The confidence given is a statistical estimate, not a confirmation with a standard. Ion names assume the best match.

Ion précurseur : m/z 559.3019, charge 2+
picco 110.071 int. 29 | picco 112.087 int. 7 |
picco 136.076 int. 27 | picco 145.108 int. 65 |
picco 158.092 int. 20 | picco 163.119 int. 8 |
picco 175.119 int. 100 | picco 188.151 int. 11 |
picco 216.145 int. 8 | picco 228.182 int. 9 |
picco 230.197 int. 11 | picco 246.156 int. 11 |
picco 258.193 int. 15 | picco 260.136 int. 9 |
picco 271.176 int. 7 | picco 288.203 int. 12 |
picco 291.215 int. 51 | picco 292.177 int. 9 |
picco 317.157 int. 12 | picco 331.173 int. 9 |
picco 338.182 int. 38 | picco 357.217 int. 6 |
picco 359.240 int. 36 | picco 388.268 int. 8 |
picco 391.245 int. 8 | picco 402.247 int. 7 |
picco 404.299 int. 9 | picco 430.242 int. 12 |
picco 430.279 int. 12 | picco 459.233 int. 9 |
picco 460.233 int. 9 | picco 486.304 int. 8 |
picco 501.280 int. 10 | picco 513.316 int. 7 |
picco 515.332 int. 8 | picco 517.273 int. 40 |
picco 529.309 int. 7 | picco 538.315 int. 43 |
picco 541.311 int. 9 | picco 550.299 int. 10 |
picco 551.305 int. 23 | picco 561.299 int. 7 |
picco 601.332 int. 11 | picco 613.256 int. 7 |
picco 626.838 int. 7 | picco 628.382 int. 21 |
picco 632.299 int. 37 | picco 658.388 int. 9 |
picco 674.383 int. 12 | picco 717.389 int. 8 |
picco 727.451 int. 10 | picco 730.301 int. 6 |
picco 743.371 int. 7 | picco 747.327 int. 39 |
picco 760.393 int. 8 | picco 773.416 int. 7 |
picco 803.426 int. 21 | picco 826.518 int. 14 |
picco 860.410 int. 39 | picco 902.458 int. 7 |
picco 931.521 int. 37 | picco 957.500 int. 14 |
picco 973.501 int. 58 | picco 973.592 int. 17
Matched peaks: 112.09 (immonium R-NH3) | 145.11 (cleaved tag) | 158.09 (y1-NH3) | 175.12 (y1) | 188.15 (a1) | 216.15 (b1) | 271.18 (y2-NH3) | 288.20 (y2) | 359.24 (y3) | 550.30 (parent-H2O++) | 658.39 (y6) | 773.42 (y7) | 902.46 (y8)
Ranked matches:
1) (itraq4)-AEDAVEAIR, 55%
2) (itraq4)-LDQEEALR, 45%

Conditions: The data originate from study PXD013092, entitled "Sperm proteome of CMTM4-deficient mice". organism=Mus musculus. Sample details: material: sperm; itraq mix: Cmtm4 knockout and wild type. Digestion was done with trypsin. Acquisition instrument: Q Exactive.